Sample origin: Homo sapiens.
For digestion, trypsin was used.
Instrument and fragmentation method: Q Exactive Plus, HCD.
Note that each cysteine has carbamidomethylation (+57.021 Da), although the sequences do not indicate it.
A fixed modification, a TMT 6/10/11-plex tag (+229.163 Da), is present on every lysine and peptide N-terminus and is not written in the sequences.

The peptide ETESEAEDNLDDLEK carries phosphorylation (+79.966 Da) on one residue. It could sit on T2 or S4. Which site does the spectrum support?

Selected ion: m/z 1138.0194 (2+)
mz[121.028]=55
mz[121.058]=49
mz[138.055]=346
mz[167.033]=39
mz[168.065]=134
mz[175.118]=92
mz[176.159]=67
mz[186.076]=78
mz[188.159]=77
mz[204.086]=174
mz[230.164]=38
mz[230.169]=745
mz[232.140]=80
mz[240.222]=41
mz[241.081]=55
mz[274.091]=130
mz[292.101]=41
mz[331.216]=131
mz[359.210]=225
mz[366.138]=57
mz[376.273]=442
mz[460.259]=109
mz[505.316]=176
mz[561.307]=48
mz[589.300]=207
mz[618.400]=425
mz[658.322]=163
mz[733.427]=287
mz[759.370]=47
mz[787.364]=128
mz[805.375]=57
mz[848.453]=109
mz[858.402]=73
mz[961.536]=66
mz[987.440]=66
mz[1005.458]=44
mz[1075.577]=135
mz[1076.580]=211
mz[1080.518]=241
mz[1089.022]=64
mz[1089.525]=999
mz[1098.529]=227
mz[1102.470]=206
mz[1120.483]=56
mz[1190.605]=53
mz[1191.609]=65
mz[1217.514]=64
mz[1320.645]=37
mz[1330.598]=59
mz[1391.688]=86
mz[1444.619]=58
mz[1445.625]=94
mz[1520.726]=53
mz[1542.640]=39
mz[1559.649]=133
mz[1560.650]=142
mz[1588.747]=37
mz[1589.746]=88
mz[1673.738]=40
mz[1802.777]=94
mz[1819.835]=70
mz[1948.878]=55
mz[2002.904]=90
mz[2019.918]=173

The site is S4, that is, ETES[Phospho]EAEDNLDDLEK. What is seen for b_2 at 460.259 and b_3 at 589.300 fits S4 and does not fit T2.

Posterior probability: 0.99
Assigned peaks:
ion	m/z
whole tag	230.169
a_1	331.216
b_1	359.210
y_1	376.273
b_2	460.259
y_2	505.316
a_3	561.307
b_3	589.300
y_3	618.400
b_4-H3PO4	658.322
y_4	733.427
b_5-H3PO4	787.364
y_5	848.453
b_6-H3PO4	858.402
y_6	961.536
b_7-H3PO4	987.440
y_7	1075.577
p-H3PO4^2	1089.022
b_8-H3PO4	1102.470
y_8	1190.605
y_8 13C	1191.609
b_11-H3PO4	1444.619
b_11-H3PO4 13C	1445.625
b_12-H3PO4	1559.649
b_12-H3PO4 13C	1560.650
y_12-H3PO4	1588.747